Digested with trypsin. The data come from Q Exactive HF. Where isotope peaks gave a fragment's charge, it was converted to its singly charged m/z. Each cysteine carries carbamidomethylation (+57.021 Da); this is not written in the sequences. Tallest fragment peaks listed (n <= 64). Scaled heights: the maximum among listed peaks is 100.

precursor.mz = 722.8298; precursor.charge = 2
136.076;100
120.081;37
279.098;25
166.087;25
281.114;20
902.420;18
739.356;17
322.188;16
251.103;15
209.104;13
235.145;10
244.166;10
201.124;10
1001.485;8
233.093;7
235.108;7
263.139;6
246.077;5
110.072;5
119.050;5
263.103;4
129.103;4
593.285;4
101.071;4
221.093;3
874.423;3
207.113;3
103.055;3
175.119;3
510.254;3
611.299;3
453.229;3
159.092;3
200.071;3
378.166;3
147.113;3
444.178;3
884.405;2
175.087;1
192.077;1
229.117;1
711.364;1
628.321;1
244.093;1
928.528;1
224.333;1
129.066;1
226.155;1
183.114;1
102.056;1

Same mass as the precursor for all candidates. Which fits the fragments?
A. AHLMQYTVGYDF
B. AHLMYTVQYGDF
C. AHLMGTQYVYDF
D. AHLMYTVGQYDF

Answer: C

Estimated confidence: 0.99
Peak annotations: {"y1": 166.087, "y2": 281.114, "y3": 444.178, "b2": 209.104, "b3": 322.188, "b4": 453.229, "b5": 510.254, "b6": 611.299, "b7": 739.356, "b8": 902.420, "b9": 1001.485, "y2-H2O": 263.103, "b6-H2O": 593.285, "b8-H2O": 884.405, "a7": 711.364, "a8": 874.423, "YV-CO internal": 235.145, "YD-CO internal": 251.103, "YV internal": 263.139, "YD internal": 279.098, "VYD internal": 378.166, "imm. Q": 101.071, "imm. H": 110.072, "imm. F": 120.081, "imm. Y": 136.076}